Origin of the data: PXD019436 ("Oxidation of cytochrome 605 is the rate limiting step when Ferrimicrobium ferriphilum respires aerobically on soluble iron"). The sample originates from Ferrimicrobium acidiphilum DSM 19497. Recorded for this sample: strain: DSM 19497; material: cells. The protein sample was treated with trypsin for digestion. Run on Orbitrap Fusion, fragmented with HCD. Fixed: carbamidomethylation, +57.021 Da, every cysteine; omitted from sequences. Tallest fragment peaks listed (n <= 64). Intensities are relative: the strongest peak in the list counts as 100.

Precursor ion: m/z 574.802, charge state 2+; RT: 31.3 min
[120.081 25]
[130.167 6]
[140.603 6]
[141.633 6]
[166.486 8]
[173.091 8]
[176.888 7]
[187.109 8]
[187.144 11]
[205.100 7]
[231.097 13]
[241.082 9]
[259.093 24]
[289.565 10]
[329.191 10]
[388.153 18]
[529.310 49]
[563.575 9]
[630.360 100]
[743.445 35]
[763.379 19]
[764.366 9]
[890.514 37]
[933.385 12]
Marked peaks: 173.091 (y2), 329.191 (y3), 529.310 (y5), 630.360 (y6), 743.445 (y7), 890.514 (y8), 259.093 (b2), 241.082 (b2-H2O), 388.153 (b3-H2O), 231.097 (a2), 120.081 (F immonium)
Matches:
1. EEFLTSIRPG | 99%
Modifications: none
Molecular formula: C51H81N13O17
Share of listed intensity explained: 73%
Backbone bonds with an ion: 6 of 9
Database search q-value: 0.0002
Taxon: Ferrimicrobium acidiphilum
Specificity: one end was not made by the enzyme